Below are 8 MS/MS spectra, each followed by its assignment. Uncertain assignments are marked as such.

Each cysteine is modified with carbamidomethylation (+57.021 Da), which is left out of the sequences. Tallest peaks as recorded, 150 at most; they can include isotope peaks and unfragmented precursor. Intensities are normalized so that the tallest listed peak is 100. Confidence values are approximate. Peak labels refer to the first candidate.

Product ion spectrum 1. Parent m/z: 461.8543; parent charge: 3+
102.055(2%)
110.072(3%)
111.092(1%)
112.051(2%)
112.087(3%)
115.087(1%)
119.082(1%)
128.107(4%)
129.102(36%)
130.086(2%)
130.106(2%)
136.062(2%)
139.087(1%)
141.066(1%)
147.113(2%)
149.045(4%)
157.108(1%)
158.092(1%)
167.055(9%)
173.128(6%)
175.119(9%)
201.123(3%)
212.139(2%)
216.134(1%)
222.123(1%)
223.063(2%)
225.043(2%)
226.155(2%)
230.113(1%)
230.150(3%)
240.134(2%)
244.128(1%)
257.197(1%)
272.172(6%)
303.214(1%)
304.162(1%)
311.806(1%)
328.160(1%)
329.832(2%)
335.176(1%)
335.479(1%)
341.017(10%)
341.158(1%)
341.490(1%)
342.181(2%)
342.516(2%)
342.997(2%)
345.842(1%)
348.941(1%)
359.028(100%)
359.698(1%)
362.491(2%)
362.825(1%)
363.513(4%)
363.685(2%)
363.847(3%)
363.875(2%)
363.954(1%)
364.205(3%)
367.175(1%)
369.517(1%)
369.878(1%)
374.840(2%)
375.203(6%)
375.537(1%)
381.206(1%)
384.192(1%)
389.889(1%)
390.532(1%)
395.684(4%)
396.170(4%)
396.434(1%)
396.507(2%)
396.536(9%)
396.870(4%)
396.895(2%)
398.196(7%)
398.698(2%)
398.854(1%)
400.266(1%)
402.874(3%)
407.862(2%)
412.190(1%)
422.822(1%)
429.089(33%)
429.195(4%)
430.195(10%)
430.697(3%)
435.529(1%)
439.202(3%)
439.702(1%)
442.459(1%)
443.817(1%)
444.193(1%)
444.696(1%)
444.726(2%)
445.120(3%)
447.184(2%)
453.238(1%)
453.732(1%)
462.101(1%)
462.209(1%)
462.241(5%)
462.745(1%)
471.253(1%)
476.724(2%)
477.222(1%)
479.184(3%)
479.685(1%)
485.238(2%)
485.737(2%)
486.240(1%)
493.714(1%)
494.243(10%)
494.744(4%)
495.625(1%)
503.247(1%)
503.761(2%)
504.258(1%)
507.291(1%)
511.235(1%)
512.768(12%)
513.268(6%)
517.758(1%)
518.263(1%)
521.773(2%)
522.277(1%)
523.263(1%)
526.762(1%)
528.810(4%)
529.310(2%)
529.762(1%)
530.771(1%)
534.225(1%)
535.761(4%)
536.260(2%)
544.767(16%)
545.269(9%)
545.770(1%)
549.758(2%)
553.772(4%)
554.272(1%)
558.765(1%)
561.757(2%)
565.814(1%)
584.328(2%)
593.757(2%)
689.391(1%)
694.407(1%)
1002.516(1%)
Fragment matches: no assignments
Candidates, best first: unassigned

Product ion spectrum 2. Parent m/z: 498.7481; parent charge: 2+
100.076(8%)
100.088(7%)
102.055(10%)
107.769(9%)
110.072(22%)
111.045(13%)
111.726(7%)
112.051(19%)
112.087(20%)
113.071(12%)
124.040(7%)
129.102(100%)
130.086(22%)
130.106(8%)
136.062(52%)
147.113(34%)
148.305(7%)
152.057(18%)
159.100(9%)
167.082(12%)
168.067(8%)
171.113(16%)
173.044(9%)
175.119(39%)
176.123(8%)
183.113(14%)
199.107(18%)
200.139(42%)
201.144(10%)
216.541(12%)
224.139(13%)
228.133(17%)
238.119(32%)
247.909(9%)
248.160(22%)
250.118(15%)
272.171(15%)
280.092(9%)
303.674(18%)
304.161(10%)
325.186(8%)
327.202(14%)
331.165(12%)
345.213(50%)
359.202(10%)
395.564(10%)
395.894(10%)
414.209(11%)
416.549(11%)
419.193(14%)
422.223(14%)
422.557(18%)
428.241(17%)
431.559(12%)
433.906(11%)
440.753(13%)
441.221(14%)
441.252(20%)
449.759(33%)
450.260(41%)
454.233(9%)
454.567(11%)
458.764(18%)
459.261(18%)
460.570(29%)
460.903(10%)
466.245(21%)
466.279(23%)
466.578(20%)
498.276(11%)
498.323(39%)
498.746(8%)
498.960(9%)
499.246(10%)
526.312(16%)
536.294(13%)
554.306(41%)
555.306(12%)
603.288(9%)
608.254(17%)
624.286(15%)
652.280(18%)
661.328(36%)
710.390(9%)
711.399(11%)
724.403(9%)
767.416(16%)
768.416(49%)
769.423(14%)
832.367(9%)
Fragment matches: no assignments
Candidates, best first: unassigned

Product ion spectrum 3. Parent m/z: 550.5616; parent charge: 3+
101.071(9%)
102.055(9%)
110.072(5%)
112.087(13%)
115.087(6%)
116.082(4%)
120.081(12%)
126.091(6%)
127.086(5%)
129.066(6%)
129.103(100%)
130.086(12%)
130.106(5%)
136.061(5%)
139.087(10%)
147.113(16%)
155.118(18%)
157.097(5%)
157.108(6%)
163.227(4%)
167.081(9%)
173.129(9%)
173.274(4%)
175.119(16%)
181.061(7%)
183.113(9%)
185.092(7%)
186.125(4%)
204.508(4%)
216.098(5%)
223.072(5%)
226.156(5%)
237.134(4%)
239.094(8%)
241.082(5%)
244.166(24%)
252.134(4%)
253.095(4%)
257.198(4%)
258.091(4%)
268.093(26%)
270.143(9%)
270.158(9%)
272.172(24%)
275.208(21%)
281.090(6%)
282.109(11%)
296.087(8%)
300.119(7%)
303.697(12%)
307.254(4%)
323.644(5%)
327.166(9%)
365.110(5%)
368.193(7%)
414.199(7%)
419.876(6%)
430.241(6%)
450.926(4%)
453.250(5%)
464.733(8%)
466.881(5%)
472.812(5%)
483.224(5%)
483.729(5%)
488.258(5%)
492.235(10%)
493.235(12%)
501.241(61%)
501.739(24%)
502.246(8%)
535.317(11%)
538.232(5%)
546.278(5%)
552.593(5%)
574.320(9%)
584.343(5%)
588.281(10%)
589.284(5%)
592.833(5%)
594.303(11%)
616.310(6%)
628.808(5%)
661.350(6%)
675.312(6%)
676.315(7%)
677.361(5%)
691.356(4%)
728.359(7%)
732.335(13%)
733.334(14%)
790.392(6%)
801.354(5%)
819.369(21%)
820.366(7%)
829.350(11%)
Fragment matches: no assignments
Candidates, best first: not identified

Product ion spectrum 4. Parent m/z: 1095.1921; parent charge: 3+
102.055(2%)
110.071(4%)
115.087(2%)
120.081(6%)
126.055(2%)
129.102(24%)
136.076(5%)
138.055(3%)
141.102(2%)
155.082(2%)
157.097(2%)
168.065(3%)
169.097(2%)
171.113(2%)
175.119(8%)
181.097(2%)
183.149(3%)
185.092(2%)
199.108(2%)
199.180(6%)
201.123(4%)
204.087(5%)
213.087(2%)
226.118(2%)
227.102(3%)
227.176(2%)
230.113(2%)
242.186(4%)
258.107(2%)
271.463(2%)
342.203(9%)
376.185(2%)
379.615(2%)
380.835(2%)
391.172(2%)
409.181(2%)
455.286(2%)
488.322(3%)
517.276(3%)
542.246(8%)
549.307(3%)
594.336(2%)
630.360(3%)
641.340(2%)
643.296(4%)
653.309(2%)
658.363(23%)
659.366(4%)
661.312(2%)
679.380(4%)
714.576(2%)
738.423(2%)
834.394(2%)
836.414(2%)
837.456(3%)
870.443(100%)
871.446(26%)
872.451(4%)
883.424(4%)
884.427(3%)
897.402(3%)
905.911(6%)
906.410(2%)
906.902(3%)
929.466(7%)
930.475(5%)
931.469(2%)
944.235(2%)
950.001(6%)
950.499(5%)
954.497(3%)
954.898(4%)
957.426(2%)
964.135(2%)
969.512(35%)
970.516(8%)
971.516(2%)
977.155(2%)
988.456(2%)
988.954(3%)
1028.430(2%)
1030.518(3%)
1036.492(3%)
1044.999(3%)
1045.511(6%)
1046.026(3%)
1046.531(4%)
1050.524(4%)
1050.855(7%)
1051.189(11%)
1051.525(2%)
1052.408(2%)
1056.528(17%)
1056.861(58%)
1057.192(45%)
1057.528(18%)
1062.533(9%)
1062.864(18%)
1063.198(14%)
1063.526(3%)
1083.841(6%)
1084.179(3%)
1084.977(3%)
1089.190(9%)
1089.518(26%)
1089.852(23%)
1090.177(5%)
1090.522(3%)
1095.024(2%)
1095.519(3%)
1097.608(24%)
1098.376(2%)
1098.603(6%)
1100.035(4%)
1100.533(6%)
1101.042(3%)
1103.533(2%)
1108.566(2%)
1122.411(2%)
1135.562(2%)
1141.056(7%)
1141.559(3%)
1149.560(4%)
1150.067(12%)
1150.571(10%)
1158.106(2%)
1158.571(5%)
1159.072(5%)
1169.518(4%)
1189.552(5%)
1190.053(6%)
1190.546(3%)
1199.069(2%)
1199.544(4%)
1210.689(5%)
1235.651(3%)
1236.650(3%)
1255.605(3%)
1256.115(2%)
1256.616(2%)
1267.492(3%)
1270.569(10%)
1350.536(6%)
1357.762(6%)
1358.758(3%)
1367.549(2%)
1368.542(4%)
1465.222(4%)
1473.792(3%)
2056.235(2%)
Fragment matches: no assignments
Candidates, best first: not identified

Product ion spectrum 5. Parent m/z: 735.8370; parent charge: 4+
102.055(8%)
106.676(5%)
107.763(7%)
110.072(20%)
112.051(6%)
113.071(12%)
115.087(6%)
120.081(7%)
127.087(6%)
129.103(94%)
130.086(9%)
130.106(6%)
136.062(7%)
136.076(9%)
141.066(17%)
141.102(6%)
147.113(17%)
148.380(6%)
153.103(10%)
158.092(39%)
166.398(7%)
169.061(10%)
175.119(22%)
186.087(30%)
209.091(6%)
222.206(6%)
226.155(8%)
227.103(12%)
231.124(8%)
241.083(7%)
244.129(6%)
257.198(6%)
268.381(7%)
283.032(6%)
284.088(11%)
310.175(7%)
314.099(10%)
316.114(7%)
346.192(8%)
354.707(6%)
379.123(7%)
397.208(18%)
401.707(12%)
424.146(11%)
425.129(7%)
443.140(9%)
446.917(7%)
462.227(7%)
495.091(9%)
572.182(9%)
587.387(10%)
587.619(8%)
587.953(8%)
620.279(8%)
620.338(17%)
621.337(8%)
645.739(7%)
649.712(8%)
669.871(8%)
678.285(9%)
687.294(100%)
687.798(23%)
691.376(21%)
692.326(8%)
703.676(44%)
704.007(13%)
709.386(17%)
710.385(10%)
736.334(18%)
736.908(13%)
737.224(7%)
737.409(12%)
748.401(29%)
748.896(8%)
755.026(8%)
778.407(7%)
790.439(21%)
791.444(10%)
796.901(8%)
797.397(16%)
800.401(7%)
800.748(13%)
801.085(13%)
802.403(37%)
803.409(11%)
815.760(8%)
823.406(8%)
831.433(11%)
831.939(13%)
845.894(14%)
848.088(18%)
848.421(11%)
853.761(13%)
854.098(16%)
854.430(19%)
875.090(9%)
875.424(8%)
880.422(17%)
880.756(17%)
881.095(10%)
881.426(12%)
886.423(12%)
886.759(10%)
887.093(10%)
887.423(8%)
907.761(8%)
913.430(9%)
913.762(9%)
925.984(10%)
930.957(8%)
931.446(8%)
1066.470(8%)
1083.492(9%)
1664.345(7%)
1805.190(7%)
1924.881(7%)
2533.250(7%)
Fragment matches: no assignments
Candidates, best first: no confident match

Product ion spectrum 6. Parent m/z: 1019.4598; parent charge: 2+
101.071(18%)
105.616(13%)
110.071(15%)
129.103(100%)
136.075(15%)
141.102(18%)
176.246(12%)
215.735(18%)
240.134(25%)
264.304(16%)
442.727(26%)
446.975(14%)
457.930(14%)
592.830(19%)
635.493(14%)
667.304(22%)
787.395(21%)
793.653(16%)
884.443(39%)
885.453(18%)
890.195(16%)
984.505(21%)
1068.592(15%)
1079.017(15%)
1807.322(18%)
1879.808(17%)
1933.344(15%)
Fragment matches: no assignments
Candidates, best first: unknown

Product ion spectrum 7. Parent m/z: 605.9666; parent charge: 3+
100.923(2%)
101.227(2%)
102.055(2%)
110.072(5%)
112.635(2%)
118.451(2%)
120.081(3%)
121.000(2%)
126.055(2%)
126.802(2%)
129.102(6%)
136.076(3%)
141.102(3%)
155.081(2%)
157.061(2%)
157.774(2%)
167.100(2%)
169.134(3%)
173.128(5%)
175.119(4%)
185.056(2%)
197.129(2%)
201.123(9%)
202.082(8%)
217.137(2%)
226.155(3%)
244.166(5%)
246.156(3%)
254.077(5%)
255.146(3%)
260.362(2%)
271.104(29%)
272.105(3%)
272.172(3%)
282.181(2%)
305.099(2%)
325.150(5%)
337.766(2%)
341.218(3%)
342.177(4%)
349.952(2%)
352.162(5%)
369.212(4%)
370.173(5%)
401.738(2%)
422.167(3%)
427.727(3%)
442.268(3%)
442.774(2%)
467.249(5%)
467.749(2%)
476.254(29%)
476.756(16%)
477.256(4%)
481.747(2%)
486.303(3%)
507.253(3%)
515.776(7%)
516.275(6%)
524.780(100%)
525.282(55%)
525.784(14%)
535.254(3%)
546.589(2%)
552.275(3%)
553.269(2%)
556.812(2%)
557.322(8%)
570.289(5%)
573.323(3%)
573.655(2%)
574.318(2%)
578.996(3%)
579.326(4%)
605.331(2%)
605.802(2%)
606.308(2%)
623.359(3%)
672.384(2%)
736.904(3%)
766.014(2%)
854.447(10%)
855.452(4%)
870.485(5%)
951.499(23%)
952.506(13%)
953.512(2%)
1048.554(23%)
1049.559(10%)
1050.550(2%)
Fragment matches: no assignments
Candidates, best first: unidentified

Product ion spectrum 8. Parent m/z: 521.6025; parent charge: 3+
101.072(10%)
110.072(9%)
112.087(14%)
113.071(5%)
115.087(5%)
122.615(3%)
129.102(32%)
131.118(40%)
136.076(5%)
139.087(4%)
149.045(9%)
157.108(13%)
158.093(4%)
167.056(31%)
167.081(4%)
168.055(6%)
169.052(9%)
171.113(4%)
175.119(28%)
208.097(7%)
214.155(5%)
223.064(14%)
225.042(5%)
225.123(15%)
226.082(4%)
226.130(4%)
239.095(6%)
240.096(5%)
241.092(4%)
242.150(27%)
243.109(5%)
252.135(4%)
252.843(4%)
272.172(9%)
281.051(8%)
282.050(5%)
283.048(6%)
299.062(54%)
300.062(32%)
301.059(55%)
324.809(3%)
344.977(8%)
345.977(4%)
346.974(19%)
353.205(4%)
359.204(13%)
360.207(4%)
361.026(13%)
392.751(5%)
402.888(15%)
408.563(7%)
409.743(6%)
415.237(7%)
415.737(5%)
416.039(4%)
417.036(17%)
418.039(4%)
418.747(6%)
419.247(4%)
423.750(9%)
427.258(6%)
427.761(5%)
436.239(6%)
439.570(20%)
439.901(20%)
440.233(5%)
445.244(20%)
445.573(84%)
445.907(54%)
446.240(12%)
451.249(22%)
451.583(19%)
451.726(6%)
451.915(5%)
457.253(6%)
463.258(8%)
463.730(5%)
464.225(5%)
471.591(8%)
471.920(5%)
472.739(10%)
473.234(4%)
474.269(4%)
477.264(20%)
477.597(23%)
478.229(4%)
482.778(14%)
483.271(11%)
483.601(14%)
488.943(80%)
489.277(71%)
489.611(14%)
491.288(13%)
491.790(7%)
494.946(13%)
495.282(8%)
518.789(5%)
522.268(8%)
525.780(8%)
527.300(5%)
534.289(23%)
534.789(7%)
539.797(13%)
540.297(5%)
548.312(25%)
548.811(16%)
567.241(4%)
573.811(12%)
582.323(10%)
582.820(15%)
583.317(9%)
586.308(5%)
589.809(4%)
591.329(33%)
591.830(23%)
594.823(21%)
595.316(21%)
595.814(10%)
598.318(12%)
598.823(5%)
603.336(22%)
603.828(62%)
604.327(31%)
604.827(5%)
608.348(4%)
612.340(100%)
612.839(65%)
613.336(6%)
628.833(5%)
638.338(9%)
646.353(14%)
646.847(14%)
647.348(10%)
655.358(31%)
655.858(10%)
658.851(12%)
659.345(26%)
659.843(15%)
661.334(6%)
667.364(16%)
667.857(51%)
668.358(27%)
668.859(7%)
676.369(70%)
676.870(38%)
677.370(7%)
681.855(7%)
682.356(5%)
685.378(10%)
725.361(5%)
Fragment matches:
175.119 → y1 +R
359.204 → y3 +PS
392.751 → y6 2+ +IRR
661.334 → y10 2+
725.361 → y11 2+ +Q
242.150 → b2 +IQ
157.108 → y1-H2O
158.093 → y1-NH3
427.258 → y7-H3PO4 2+
491.288 → y8-H3PO4 2+
548.312 → y9-H3PO4 2+
612.340 → y10-H3PO4 2+
676.369 → y11-H3PO4 2+
225.123 → b2-NH3
214.155 → a2
488.943 → p-H3PO4 3+
101.072 → immonium Q
112.087 → immonium R-NH3
226.130 → b2-NH3 iso1
360.207 → y3 iso1
427.761 → y7-H3PO4 2+ iso1
489.277 → p-H3PO4 3+ iso1
489.611 → p-H3PO4 3+ iso2
491.790 → y8-H3PO4 2+ iso1
548.811 → y9-H3PO4 2+ iso1
612.839 → y10-H3PO4 2+ iso1
613.336 → y10-H3PO4 2+ iso2
676.870 → y11-H3PO4 2+ iso1
677.370 → y11-H3PO4 2+ iso2
Candidates, best first:
1) IQQNQS[Phospho]IRRPSR	very likely
Explained intensity: 30%
Bond coverage: 5 of 11
Protein match: Rho-associated protein kinase 2 (ROCK2, O75116)
Location: 1369-1380

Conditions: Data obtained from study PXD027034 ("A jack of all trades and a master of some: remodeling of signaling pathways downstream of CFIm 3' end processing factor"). The origin of the sample is Homo sapiens. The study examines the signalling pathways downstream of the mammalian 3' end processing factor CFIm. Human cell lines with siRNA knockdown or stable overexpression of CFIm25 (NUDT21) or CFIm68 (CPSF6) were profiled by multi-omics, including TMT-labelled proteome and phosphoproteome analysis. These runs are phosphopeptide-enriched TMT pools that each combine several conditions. Which instrument? Q Exactive HF.